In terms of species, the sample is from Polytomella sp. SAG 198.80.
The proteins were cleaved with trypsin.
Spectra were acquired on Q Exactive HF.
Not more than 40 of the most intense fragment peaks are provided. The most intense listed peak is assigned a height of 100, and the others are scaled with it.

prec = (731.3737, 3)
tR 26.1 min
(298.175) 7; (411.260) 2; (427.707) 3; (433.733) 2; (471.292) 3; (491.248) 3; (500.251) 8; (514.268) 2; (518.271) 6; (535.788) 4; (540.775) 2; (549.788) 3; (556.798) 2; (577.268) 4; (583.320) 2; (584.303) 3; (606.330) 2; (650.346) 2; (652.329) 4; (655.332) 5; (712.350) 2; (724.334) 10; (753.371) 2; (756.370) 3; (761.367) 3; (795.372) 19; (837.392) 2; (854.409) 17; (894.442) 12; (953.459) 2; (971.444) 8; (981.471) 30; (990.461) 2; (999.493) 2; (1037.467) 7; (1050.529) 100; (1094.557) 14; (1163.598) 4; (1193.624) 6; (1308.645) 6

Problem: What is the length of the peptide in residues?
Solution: 19 residues long.

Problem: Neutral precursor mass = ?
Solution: In daltons, 2191.099, from (m/z − 1.00728) × 3.

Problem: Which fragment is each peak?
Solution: y5 (577.268); y6 +F (724.334); y7 +A (795.372); y8 +V (894.442); y9 +S (981.471); y10 +L (1094.557); y11 +V (1193.624); y12 +D (1308.645); b4 (518.271); b5 +H (655.332); b6 +T (756.370); b8 +KD (999.493); b8^2+ (500.251); b9^2+ +V (549.788); b10^2+ +L (606.330); b7-H2O^2+ (433.733); b9-H2O^2+ (540.775)

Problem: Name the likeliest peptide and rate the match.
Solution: RFVDHTKDVLSVAFSSNNR 0.90

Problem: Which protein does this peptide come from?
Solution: Guanine nucleotide-binding protein subunit beta-like protein (PPAR00522_LOCUS1000, A0A7S0UK89, Polytomella parva), residues 101 to 119.

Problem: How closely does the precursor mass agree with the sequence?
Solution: m/z calculated: 731.3784. Resulting error: -6.4 ppm.

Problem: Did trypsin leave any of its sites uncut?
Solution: Missed cleavage count: 2; located after R1 and K7.